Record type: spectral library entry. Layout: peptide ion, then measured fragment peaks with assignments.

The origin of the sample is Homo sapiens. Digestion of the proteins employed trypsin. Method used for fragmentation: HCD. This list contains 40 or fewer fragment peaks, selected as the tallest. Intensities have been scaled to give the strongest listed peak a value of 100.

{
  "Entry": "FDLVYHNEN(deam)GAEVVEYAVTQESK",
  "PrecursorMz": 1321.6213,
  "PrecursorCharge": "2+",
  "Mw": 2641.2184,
  "data": [[2050.960, 28, "b18"], [2005.924, 19], [2004.893, 26, "y18"], [1951.877, 21, "b17"], [1880.833, 15, "b16"], [1867.850, 41, "y17"], [1753.810, 27, "y16"], [1718.784, 31, "b15 M+1"], [1717.784, 23, "b15"], [1625.788, 27], [1624.761, 31, "y15"], [1588.718, 22, "b14"], [1509.747, 68, "y14"], [1489.656, 26, "b13"], [1323.637, 19], [1313.117, 54, "prec-NH3++"], [1312.627, 16, "prec-H2O++"], [1190.555, 26, "y21++"], [1153.576, 25, "y10"], [1133.495, 49, "b9"], [1084.983, 32], [1084.507, 37, "y19++"], [1054.506, 42, "y9"], [1018.459, 36, "b8"], [1003.451, 25], [1002.962, 34, "y18++"], [925.460, 44, "y8"], [889.420, 24, "b7"], [775.377, 41, "b6"], [762.401, 48, "y7"], [747.386, 22, "a6"], [691.363, 40, "y6"], [592.295, 100, "y5"], [491.248, 18, "y4"], [475.255, 16, "b4"], [474.222, 16, "y4-NH3"], [376.187, 31, "b3"], [363.187, 15, "y3"], [345.178, 16, "y3-H2O"], [234.144, 23, "y2"]]
}
Conf.: 99%

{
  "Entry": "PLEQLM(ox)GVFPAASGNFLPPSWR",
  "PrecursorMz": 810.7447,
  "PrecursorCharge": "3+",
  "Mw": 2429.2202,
  "data": [[1258.576, 5], [1160.578, 7, "y10"], [1135.630, 5], [1073.548, 7, "y9"], [1031.519, 20, "b9"], [1016.531, 7, "y8"], [956.990, 6], [902.488, 9, "y7"], [884.451, 19, "b8"], [787.427, 5], [785.381, 7, "b7"], [773.452, 6], [755.418, 21, "y6"], [728.352, 5], [690.315, 5], [645.292, 8], [642.333, 100, "y5"], [625.307, 8, "y5-NH3"], [619.281, 5], [582.301, 5], [581.327, 7, "b5"], [545.279, 14, "y4"], [498.228, 7, "int. PAASGN"], [468.243, 8, "b4"], [341.144, 5], [340.187, 5, "b3"], [321.671, 14, "y5++"], [294.179, 5], [240.134, 8, "int. PAA"], [211.143, 7, "b2"], [206.092, 14], [183.149, 8, "a2"], [175.118, 9, "y1"], [169.097, 8, "int. PA"], [159.091, 10, "W immonium"], [147.112, 6], [141.102, 5, "int. PA-CO"], [136.075, 7], [129.102, 13], [120.081, 28, "F immonium"]]
}
Conf.: 99%